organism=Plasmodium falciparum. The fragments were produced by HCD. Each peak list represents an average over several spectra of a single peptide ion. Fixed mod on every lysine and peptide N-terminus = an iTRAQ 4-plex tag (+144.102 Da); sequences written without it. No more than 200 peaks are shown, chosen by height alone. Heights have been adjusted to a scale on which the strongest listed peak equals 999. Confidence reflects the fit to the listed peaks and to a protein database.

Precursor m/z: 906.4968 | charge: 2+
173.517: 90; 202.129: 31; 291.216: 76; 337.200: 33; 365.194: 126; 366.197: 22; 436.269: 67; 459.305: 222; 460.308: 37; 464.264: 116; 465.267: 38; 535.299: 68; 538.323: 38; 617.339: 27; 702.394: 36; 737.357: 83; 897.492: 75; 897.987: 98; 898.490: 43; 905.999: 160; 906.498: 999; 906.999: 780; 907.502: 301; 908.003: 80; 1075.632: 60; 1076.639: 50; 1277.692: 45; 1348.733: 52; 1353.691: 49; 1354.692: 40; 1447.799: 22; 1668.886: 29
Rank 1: GYVASDTKNEPAK
Est. probability: 0.99
Mods: only the fixed ones; Chemical formula: C71[13C]9H130N19[15N]3O25; Monoisotopic mass: 1810.9790 Da; Matched intensity: 93%; Stretches of unproven order: S5-D6, T7-K8, N9-E10, P11-A12
Peak labels: b1+ at 202.129 | y1+ at 291.216 | a2+ at 337.200 | b2+ at 365.194 | b2+ 13C at 366.197 | a3+ at 436.269 | y3+ at 459.305 | y3+ 13C at 460.308 | b3+ at 464.264 | b3+ 13C at 465.267 | b4+ at 535.299 | y7++ at 538.323 | TKNE internal at 617.339 | y5+ at 702.394 | b6+ at 737.357 | parent-H2O++ at 897.492 | parent-NH3++ at 897.987 | parent-NH3++ 13C at 898.490 | parent++ at 906.498 | parent++ 13C at 906.999 | parent++ 13C2 at 907.502 | parent++ 13C3 at 908.003 | y7+ at 1075.632 | y7+ 13C at 1076.639 | y9+ at 1277.692 | y10+ at 1348.733 | b10+ at 1353.691 | b10+ 13C at 1354.692 | y11+ at 1447.799